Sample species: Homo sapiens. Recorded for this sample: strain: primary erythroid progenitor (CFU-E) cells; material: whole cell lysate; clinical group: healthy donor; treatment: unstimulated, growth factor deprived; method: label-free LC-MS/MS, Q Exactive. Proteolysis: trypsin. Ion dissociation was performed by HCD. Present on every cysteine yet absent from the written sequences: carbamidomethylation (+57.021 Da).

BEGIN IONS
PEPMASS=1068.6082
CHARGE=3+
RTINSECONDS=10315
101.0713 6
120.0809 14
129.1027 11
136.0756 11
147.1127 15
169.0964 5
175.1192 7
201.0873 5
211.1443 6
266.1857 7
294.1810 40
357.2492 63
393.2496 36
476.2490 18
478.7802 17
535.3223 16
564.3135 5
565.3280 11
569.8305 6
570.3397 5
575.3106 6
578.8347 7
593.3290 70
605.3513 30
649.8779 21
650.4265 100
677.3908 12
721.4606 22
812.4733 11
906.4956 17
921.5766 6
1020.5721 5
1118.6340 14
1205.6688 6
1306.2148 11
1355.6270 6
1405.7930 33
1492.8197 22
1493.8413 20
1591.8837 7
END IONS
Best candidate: EAPPVVPPLANAISAALVSPATSQSIAPPVPLK picked at isotope +1
Estimated confidence: likely, 75%
Competing matches: EAPPVVPPLAN(+0.98)AISAALVSPATSQSIAPPVPLK, unlikely, 15%
Taxon: Homo sapiens
Peak assignments (first sequence): y6 = 650.4265, b6 = 593.3290, y3 = 357.2492, internal PPV = 294.1810, internal PPVV = 393.2496, y14 = 1405.7930, y7 = 721.4606, b5-18 = 476.2490, y1 = 147.1127, y1-18 = 129.1027, y9 = 921.5766, imm(Q) = 101.0713, internal PL = 211.1443, internal PPLANA = 564.3135, internal AP = 169.0964, b2 = 201.0873